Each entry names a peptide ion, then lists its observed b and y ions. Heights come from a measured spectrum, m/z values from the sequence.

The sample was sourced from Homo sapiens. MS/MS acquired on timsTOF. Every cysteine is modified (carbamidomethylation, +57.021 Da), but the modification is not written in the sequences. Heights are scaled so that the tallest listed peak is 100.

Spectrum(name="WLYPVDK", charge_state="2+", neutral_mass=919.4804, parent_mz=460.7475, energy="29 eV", m_z=[262.140,300.171,361.208,458.261,621.324,734.408,774.382], height=[36,72,25,100,75,20,24], ann=["y(2)","b(2)","y(3)","y(4)","y(5)","y(6)","b(6)"])

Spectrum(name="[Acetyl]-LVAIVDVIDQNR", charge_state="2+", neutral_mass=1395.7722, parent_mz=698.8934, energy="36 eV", m_z=[255.170,326.207,417.220,439.292,532.247,538.360,645.331,653.387,744.400,752.455,859.427,865.539,958.495,1071.579,1142.616,1241.685], height=[61,94,29,73,30,36,24,24,60,22,92,17,100,24,63,13], ann=["b(2)","b(3)","y(3)","b(4)","y(4)","b(5)","y(5)","b(6)","y(6)","b(7)","y(7)","b(8)","y(8)","y(9)","y(10)","y(11)"])

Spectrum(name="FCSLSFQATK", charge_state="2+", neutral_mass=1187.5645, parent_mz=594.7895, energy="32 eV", m_z=[248.160,308.106,319.198,395.138,447.256,508.222,594.325,595.254,681.357,794.441,881.473,1041.503,1042.466], height=[79,57,50,41,35,81,85,20,62,38,100,21,25], ann=["y(2)","b(2)","y(3)","b(3)","y(4)","b(4)","y(5)","b(5)","y(6)","y(7)","y(8)","y(9)","b(9)"])

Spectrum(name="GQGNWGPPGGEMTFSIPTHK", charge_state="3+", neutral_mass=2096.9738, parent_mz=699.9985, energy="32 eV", m_z=[243.109,284.172,357.152,415.232,465.756,482.272,531.276,543.231,595.356,595.797,600.253,624.308,652.819,682.388,697.305,701.345,749.872,778.382,794.358,829.457,851.379,871.422,908.401,928.443,930.504,956.954,976.441,1037.443,1061.545,1168.484,1269.532,1304.630,1401.683,1416.600,1503.632], height=[17,18,19,6,19,59,34,29,12,27,10,44,23,51,8,19,100,65,11,12,7,27,37,6,20,17,12,9,17,16,12,10,13,18,15], ann=["b(3)","y(2)","b(4)","y(7)++","y(8)++","y(4)","y(9)++","b(5)","y(5)","y(10)++","b(6)","y(11)++","y(12)++","y(6)","b(7)","y(13)++","y(14)++","y(15)++","b(8)","y(7)","b(9)","y(16)++","b(10)","y(17)++","y(8)","y(18)++","b(19)++","b(11)","y(9)","b(12)","b(13)","y(12)","y(13)","b(14)","b(15)"])

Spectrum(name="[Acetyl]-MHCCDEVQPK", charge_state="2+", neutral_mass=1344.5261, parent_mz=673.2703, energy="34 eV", m_z=[471.293,600.335,746.206,875.248,875.393,1035.423,1102.375], height=[62,68,77,50,100,55,31], ann=["y(4)","y(5)","b(5)","b(6)","y(7)","y(8)","b(8)"])

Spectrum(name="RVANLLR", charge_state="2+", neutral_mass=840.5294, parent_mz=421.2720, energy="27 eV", m_z=[401.287,441.257,515.330,554.341,586.367,667.425,685.436], height=[70,61,57,49,88,40,100], ann=["y(3)","b(4)","y(4)","b(5)","y(5)","b(6)","y(6)"])

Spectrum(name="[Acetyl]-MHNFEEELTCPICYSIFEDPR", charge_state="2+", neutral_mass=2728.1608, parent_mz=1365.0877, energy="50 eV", m_z=[272.172,311.117,425.160,663.310,701.271,959.356,1173.488,1333.519,1396.657,1556.687], height=[81,97,87,100,60,43,69,72,30,38], ann=["y(2)","b(2)","b(3)","y(5)","b(5)","b(7)","b(9)","b(10)","y(11)","y(12)"])

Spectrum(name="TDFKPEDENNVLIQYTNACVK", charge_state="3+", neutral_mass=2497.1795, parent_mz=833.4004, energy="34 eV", m_z=[548.776,591.292,595.752,605.318,645.286,692.340,701.828,758.370,822.399,833.368,833.417,855.403,962.410,983.461,1076.453,1096.546,1190.496,1209.630,1515.733], height=[40,46,41,100,39,35,62,27,31,35,46,51,21,25,41,16,17,17,36], ann=["y(9)++","y(5)","b(10)++","y(10)++","b(11)++","y(6)","b(12)++","b(13)++","b(14)++","b(7)","y(14)++","y(7)","b(8)","y(8)","b(9)","y(9)","b(10)","y(10)","b(13)"])

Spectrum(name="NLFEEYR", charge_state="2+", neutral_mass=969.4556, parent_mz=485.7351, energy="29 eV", m_z=[228.134,338.182,375.203,467.225,596.267,743.336,856.420], height=[38,29,17,42,48,100,11], ann=["b(2)","y(2)","b(3)","y(3)","y(4)","y(5)","y(6)"])